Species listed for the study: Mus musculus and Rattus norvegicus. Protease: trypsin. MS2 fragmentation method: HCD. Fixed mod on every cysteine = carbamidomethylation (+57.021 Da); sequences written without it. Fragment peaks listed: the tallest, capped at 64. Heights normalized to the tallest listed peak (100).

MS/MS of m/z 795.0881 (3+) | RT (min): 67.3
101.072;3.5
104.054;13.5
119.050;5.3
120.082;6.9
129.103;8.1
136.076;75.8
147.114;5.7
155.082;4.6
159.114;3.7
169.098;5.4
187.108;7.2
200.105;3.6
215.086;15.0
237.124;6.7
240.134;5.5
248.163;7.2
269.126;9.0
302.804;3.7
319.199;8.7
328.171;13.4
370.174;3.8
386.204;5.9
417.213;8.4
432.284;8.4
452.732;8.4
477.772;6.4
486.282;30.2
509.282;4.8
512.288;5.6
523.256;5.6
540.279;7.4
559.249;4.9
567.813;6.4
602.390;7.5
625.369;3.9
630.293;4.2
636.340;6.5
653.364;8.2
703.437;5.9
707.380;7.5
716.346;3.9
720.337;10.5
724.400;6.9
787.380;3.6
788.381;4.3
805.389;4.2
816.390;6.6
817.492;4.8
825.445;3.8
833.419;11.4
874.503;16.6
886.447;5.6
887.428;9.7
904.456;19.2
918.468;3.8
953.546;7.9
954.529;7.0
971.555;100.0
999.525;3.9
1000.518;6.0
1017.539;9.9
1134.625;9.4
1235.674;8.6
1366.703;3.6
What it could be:
* VSAQGYNLALMTYPGNTGLLATK (prob. 0.99)
Formula: C106H171N27O33S | Calculated mass: 2382.2253 Da | Matched intensity: 76% | Cleavages seen: 16 of 22 | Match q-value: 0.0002 | Neutral mass: 2382.242 Da | Residues whose order the peaks leave open: V1-S2, A3-Q4, G5-N7, G15-N16, G18-L19
Ions assigned:
101.072;3.5 (immonium Q)
104.054;13.5 (immonium M)
119.050;5.3 (none)
120.082;6.9 (none)
129.103;8.1 (y1-H2O)
136.076;75.8 (immonium Y)
147.114;5.7 (y1)
155.082;4.6 (int. PG)
159.114;3.7 (a2)
169.098;5.4 (b2-H2O)
187.108;7.2 (b2)
200.105;3.6 (int. AQ)
215.086;15.0 (none)
237.124;6.7 (none)
240.134;5.5 (b3-H2O)
248.163;7.2 (y2)
269.126;9.0 (int. PGN)
302.804;3.7 (none)
319.199;8.7 (y3)
328.171;13.4 (none)
370.174;3.8 (int. PGNT)
386.204;5.9 (b4)
417.213;8.4 (none)
432.284;8.4 (y4)
452.732;8.4 (none)
477.772;6.4 (y10-NH3++)
486.282;30.2 (y10++)
509.282;4.8 (none)
512.288;5.6 (none)
523.256;5.6 (none)
540.279;7.4 (int. PGNTGL)
559.249;4.9 (none)
567.813;6.4 (y11++)
602.390;7.5 (y6)
625.369;3.9 (none)
630.293;4.2 (none)
636.340;6.5 (none)
653.364;8.2 (none)
703.437;5.9 (y7)
707.380;7.5 (none)
716.346;3.9 (none)
720.337;10.5 (b7)
724.400;6.9 (none)
787.380;3.6 (none)
788.381;4.3 (none)
805.389;4.2 (none)
816.390;6.6 (b8-NH3)
817.492;4.8 (none)
825.445;3.8 (none)
833.419;11.4 (b8)
874.503;16.6 (y9)
886.447;5.6 (b9-H2O)
887.428;9.7 (b9-NH3)
904.456;19.2 (b9)
918.468;3.8 (none)
953.546;7.9 (y10-H2O)
954.529;7.0 (y10-NH3)
971.555;100.0 (y10)
999.525;3.9 (y19++)
1000.518;6.0 (b10-NH3)
1017.539;9.9 (b10)
1134.625;9.4 (y11)
1235.674;8.6 (y12)
1366.703;3.6 (y13)